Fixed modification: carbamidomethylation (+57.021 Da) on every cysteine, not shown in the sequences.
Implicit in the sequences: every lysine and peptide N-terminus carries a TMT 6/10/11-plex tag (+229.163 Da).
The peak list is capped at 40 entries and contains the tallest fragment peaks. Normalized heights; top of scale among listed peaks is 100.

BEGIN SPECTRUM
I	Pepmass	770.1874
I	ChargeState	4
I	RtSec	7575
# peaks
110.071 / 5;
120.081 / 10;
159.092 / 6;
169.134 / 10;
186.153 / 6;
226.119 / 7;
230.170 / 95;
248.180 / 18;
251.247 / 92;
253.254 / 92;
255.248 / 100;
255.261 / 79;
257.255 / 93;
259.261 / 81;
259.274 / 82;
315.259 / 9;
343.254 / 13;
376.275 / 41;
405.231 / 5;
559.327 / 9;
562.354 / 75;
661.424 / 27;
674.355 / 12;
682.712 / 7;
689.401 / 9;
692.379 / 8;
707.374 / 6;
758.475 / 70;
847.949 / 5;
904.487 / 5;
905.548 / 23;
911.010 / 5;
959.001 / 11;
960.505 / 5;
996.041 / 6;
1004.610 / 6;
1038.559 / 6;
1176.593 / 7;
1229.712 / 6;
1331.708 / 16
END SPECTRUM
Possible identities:
- ITDDANKDKCPQVFPVWK: 99%
Molecular formula: C129[13C]16H229N29[15N]4O37S
Calculated monoisotopic mass: 3076.7191 Da
Matched intensity: 36%
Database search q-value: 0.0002
Source protein: Solute carrier family 44 (Choline transporter-like protein), member 1 (MGAL_10B025037, A0A8B6HK85)
Matched peaks: 376.275: y1 +K; 562.354: y2 +W; 661.424: y3 +V; 758.475: y4 +P; 905.548: y5 +F; 1004.610: y6 +V; 1229.712: y8 +PQ; 343.254: b1 +I; 559.327: b3 +TD; 674.355: b4 +D; 1331.708: b8; 315.259: a1; 120.081: immonium F; 159.092: immonium W; 230.170: tag ion

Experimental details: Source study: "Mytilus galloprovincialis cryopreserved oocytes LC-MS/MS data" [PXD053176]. Species: Mytilus galloprovincialis. Conditions of this sample: material: oocytes; multiplexed conditions: seawater control, DMSO 1.5 M, ethylene glycol 1.5 M, each cryoprotectant with flash freezing or monitored slow freezing; fraction: 7. Cleaved with trypsin. Measured on LTQ Orbitrap Elite.